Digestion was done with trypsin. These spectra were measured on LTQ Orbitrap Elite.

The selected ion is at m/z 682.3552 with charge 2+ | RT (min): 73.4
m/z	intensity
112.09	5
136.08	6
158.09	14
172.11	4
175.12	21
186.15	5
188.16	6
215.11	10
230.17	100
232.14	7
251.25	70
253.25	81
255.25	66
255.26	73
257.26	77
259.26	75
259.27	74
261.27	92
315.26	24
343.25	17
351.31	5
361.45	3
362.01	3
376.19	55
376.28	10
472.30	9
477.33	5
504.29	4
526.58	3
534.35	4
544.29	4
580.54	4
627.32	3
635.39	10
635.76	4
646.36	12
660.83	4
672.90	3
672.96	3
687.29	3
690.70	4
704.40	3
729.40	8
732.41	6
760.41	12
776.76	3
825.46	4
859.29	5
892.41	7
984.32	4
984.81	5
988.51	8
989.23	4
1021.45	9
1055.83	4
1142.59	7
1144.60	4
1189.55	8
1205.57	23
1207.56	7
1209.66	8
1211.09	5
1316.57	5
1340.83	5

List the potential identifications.
(+229.16)-IESSNLDGSGR
Assignment confidence: 0.99

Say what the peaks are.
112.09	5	immonium R-NH3
136.08	6	?
158.09	14	y1-NH3+
172.11	4	?
175.12	21	y1+
186.15	5	?
188.16	6	?
215.11	10	y2-NH3+
230.17	100	intact tag
232.14	7	y2+
251.25	70	?
253.25	81	?
255.25	66	?
255.26	73	?
257.26	77	?
259.26	75	?
259.27	74	?
261.27	92	?
315.26	24	a1+
343.25	17	b1+
351.31	5	?
361.45	3	?
362.01	3	?
376.19	55	y4+
376.28	10	?
472.30	9	b2+
477.33	5	?
504.29	4	?
526.58	3	?
534.35	4	?
544.29	4	?
580.54	4	?
627.32	3	?
635.39	10	?
635.76	4	?
646.36	12	b4+
660.83	4	?
672.90	3	?
672.96	3	?
687.29	3	?
690.70	4	?
704.40	3	?
729.40	8	?
732.41	6	a5+
760.41	12	b5+
776.76	3	?
825.46	4	?
859.29	5	?
892.41	7	y9+
984.32	4	?
984.81	5	?
988.51	8	b7+
989.23	4	?
1021.45	9	y10+
1055.83	4	?
1142.59	7	?
1144.60	4	?
1189.55	8	?
1205.57	23	?
1207.56	7	?
1209.66	8	?
1211.09	5	?
1316.57	5	?
1340.83	5	?

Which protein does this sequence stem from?
EGF-like domain-containing protein (MGAL_10B073801, A0A8B6BGT3), residues 562 to 572 (not unique: other genes encoding it, 2).

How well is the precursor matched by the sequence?
With a calculated m/z of 682.3544, the error comes to +1.2 ppm.

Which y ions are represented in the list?
y1, y2, y4, y9 and y10.

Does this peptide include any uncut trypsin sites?
There are none.